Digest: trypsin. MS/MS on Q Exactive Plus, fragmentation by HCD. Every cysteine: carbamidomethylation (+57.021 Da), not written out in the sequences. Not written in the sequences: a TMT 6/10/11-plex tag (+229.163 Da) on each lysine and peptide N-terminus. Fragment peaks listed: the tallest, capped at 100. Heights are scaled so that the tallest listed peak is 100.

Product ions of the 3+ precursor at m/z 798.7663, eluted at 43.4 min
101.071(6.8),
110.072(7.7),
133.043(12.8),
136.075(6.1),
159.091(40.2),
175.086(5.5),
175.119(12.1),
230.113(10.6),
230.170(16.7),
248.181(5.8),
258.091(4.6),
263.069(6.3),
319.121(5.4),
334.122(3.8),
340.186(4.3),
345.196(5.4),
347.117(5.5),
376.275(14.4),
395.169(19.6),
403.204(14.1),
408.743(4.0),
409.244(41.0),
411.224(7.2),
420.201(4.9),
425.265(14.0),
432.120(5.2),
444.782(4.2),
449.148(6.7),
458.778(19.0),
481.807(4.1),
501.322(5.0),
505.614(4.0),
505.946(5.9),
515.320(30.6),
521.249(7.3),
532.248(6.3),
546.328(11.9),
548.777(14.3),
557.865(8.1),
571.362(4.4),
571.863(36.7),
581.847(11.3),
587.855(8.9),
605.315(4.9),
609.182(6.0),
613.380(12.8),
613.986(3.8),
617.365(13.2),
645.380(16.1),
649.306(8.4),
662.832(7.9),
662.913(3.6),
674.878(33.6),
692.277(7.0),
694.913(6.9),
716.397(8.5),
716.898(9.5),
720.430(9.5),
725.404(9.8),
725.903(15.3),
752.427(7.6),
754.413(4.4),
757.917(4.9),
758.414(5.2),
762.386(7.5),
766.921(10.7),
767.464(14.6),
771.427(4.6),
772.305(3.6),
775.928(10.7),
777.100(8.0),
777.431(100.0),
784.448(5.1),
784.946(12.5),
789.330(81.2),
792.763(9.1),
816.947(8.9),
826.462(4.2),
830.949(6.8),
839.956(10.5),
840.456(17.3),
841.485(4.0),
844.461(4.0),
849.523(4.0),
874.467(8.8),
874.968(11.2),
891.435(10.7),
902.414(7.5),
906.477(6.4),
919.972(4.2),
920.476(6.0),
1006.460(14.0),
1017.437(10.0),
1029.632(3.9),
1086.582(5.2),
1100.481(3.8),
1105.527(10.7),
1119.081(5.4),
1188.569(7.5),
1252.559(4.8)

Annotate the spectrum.
175.119,y1 +R
420.201,y4 +GMG
521.249,y5 +T
649.306,y6 +Q
762.386,y7 +I
891.435,y8 +E
1006.460,y9 +D
1105.527,y10 +V
1252.559,y11 +M[+15.9949]
345.196,b1 +D
409.244,b3++ +KD
458.778,b4++ +V
1029.632,b5 +L
515.320,b5++
571.863,b6++ +L
645.380,b7++ +M[+15.9949]
694.913,b8++ +V
752.427,b9++ +D
816.947,b10++ +E
1188.569,y11-CH4SO
777.431,precursor-CH4SO+++
792.763,precursor-H2O+++
101.071,imm. Q
230.170,cleaved tag

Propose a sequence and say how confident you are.
DKDVLLM[+15.9949]VDEIQTGMGR
ID confidence: 0.99
Alternatives: none
Probable second peptide in the scan: KFDIEAADTTQCWM[+15.9949]DIPCEGGNR [z=4] - y4 403.204, y5 532.248, y6 692.277, y7 789.330, b3 849.523, y8 902.414, y9 1017.437